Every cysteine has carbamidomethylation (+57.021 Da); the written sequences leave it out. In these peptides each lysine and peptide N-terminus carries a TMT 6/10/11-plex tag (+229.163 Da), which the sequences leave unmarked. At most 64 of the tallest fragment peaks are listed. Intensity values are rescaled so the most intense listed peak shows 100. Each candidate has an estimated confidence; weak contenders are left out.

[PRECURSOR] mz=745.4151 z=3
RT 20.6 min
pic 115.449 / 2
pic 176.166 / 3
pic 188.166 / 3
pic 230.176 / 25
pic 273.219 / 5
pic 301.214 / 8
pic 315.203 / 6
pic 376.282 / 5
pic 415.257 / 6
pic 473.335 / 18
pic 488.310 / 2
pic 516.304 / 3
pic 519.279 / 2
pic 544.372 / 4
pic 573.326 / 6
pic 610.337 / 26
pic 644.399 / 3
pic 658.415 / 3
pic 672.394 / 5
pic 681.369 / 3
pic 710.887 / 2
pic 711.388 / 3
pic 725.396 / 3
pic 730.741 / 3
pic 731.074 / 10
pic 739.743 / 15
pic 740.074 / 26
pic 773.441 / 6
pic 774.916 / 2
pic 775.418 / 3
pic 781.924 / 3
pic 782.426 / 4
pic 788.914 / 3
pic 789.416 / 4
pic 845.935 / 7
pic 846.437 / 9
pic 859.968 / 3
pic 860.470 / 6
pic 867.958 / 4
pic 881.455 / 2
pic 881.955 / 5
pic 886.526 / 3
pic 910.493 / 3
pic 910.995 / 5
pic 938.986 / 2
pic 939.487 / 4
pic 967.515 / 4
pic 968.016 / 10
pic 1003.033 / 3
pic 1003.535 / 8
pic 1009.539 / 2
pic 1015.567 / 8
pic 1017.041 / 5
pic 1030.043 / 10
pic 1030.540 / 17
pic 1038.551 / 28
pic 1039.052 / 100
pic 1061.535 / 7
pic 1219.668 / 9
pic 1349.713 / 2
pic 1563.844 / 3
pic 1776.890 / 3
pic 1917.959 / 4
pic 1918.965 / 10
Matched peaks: no ion series assigned
First choice: not identified

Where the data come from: Sample from Escherichia coli. Recorded for this sample: strain: DH5-alpha; material: cell lysate digest; medium: LB broth. Enzymatic digestion was performed using trypsin. MS2 spectra: HCD, acquired on Orbitrap Fusion.